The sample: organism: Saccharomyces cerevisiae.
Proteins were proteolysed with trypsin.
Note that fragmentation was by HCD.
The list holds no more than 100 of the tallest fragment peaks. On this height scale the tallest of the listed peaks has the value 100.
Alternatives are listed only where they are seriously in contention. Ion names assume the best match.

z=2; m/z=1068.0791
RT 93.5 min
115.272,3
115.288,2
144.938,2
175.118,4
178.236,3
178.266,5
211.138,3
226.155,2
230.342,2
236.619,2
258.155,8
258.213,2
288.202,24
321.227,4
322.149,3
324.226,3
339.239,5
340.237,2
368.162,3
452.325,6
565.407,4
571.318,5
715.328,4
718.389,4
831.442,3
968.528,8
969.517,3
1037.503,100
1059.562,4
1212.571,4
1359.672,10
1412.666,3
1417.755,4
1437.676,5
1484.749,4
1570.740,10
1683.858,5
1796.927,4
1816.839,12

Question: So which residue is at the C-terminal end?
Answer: Arginine, R.

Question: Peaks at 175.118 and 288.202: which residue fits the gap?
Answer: The residue matching the gap of 113.084 is leucine or isoleucine (L/I), residue mass 113.084.

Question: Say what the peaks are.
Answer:
mz,ion
175.12,y1+ +R
288.20,y2+ +L
571.32,y5+ +PAN(+0.98)
718.39,y6+ +F
968.53,y8+ +HI
1412.67,y12+
1570.74,y14+ +SA
1683.86,y15+ +I
1796.93,y16+ +L
226.16,b2+ +KP
339.24,b3+ +I
452.33,b4+ +L
565.41,b5+ +I
1417.76,b13+
831.44,b15++ +FP
321.23,b3-H2O+
1059.56,p-NH3++
324.23,int PIL

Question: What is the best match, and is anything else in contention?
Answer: KPILISAAEEDHIFPAN(+0.98)LR 0.98

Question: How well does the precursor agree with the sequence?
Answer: Using the theoretical m/z of 1068.0784, one obtains an error of +0.7 ppm.

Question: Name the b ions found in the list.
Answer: b2, b3, b4, b5, b13 and b15.